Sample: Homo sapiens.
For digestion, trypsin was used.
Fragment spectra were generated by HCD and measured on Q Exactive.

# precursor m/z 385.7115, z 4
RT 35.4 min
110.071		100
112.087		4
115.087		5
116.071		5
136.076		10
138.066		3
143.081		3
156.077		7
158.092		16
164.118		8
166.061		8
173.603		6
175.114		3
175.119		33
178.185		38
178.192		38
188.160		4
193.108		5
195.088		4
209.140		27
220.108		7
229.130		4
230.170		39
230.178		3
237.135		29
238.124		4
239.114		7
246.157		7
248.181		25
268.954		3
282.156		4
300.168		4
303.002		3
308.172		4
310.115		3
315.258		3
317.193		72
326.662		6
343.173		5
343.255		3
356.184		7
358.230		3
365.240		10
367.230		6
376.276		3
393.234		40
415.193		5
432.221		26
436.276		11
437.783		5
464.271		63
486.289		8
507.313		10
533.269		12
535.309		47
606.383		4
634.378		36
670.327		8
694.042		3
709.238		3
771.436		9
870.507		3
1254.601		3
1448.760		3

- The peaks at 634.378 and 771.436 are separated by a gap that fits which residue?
  A difference of 137.058 is observed; it matches histidine (H), residue mass 137.059.

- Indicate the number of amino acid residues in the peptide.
  Length: 12 residues.

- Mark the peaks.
  * 175.12 = y1
* 246.16 = y2
* 317.19 = y3
* 432.22 = y4
* 533.27 = y5
* 670.33 = y6
* 393.23 = b1
* 464.27 = b2
* 535.31 = b3
* 634.38 = b4
* 771.44 = b5
* 870.51 = b6
* 158.09 = y1-NH3
* 229.13 = y2-NH3
* 300.17 = y3-NH3
* 415.19 = y4-NH3
* 326.66 = y6-H2O^2
* 365.24 = a1
* 436.28 = a2
* 507.31 = a3
* 606.38 = a4
* 115.09 = internal AA-CO
* 143.08 = internal AA
* 209.14 = internal VH-CO
* 237.14 = internal VH
* 239.11 = internal HT
* 308.17 = internal AVH
* 110.07 = imm. H
* 112.09 = imm. R-NH3
* 136.08 = imm. Y
* 230.17 = cleaved tag

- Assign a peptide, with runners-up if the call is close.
  [+229.1629]-YAAVHVHTN[+0.9840]AAR - 99%

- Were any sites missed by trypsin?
  None.